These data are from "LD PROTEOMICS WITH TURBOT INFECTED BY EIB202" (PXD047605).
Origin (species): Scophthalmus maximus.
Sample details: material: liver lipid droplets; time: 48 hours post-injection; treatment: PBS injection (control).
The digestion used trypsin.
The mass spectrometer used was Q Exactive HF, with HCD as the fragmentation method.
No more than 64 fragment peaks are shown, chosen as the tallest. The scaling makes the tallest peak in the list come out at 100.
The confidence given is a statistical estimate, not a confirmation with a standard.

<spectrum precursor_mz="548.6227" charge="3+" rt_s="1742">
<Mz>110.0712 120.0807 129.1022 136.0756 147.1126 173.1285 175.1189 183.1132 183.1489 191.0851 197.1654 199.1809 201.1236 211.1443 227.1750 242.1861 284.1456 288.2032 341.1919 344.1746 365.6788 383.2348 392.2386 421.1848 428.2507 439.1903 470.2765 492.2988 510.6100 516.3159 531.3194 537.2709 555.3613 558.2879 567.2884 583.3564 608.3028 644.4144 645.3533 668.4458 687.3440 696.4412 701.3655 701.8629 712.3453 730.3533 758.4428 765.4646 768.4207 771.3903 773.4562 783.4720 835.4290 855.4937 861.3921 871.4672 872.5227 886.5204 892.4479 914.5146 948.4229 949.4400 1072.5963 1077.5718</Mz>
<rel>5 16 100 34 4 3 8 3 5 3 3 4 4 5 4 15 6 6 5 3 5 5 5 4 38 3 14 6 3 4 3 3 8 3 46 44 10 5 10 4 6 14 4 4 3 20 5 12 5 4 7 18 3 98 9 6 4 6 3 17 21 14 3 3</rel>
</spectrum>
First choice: RIEAIISMYPEGHK
Assignment confidence: 0.99
Molecular formula: C73H118N20O21S
Calculated mass: 1642.8501 Da
Mass error: -2.3 ppm
Cleavages seen: 8 of 13
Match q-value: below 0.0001
Ion assignments:
- H immonium, 110.0712
- y(1)-H2O, 129.1022
- Y immonium, 136.0756
- y(1), 147.1126
- y(5)++, 284.1456
- y(3), 341.1919
- y(6)++, 365.6788
- b(7)-H2O++, 383.2348
- b(7)++, 392.2386
- internal PEGH, 421.1848
- b(4), 470.2765
- a(5), 555.3613
- y(5), 567.2884
- b(5), 583.3564
- a(6), 668.4458
- b(6), 696.4412
- y(6)-H2O, 712.3453
- y(6), 730.3533
- b(7)-H2O, 765.4646
- b(7), 783.4720
- y(7), 861.3921
- a(8), 886.5204
- b(8), 914.5146
- y(8), 948.4229
- b(9), 1077.5718